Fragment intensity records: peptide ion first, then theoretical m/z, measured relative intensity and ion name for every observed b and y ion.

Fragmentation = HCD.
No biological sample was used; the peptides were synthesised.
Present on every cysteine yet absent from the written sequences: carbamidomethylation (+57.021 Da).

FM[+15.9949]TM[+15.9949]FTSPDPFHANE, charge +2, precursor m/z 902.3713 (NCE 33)
<peaks>
148.060, 20 <y1>
262.103, 30 <y2>
295.111, 559 <b2>
396.159, 380 <b3>
470.199, 549 <y4>
543.194, 130 <b4>
617.268, 50 <y5>
631.278, 20 <y11^2>
690.263, 40 <b5>
704.796, 10 <y12^2>
714.321, 999 <y6>
791.310, 10 <b6>
829.348, 80 <y7>
926.400, 420 <y8>
1013.432, 270 <y9>
1114.480, 250 <y10>
1261.548, 210 <y11>
1408.584, 40 <y12>
1509.631, 90 <y13>
</peaks>

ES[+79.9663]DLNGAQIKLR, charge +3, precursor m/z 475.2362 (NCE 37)
<peaks>
175.119, 509 <y1>
208.653, 20 <y3^2>
265.195, 30 <y4^2>
288.203, 500 <y2>
329.224, 80 <y5^2>
364.742, 180 <y6^2>
393.253, 599 <y7^2>
416.298, 889 <y3>
450.275, 390 <y8^2>
506.817, 70 <y9^2>
529.382, 999 <y4>
657.441, 759 <y5>
728.478, 250 <y6>
785.499, 500 <y7>
899.542, 350 <y8>
</peaks>

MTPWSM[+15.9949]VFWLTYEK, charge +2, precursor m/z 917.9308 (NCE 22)
<peaks>
233.095, 30 <b2>
439.219, 20 <y3>
540.266, 30 <y4>
653.350, 20 <y5>
801.887, 999 <y12^2>
839.430, 30 <y6>
849.363, 20 <b7>
852.411, 30 <y13^2>
986.498, 20 <y7>
996.432, 10 <b8>
1085.567, 10 <y8>
1182.511, 10 <b9>
1232.602, 10 <y9>
1295.595, 10 <b10>
1319.634, 40 <y10>
1602.766, 20 <y12>
</peaks>

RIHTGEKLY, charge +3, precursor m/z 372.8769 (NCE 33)
<peaks>
182.081, 999 <y1>
204.129, 450 <b3^2>
254.653, 150 <b4^2>
270.192, 749 <b2>
283.164, 140 <b5^2>
295.165, 50 <y2>
347.685, 190 <b6^2>
407.251, 699 <b3>
411.733, 240 <b7^2>
423.260, 40 <y3>
468.275, 170 <b8^2>
508.299, 60 <b4>
565.320, 250 <b5>
609.324, 110 <y5>
694.363, 749 <b6>
822.458, 190 <b7>
</peaks>

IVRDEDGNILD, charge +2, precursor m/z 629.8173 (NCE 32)
<peaks>
134.045, 20 <y1>
213.160, 20 <b2>
247.129, 320 <y2>
369.261, 20 <b3>
450.215, 140 <b8^2>
506.757, 80 <b9^2>
613.330, 20 <b5>
728.357, 100 <b6>
785.379, 70 <b7>
899.422, 999 <b8>
1012.506, 549 <b9>
1046.475, 10 <y9>
</peaks>

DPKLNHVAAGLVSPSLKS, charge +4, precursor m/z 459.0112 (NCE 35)
<peaks>
106.050, 170 <y1>
213.087, 40 <b2>
234.145, 260 <y2>
266.160, 779 <y5^2>
309.676, 170 <y6^2>
341.182, 20 <b3>
347.229, 110 <y3>
353.188, 160 <b6^2>
402.722, 170 <b7^2>
434.261, 260 <y4>
438.240, 170 <b8^2>
454.266, 30 <b4>
467.261, 20 <b14^3>
473.759, 130 <b9^2>
502.270, 999 <b10^2>
531.314, 619 <y5>
558.812, 529 <b11^2>
564.835, 20 <y12^2>
568.309, 20 <b5>
608.346, 40 <b12^2>
618.346, 230 <y6>
651.862, 10 <b13^2>
690.386, 40 <y14^2>
705.368, 80 <b6>
717.414, 20 <y7>
804.436, 30 <b7>
875.473, 10 <b8>
1003.532, 60 <b10>
1116.616, 40 <b11>
</peaks>

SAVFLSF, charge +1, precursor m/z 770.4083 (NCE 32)
<peaks>
159.076, 130 <b2>
166.086, 90 <y1>
253.118, 250 <y2>
258.145, 999 <b3>
366.202, 30 <y3>
405.213, 360 <b4>
518.297, 80 <b5>
</peaks>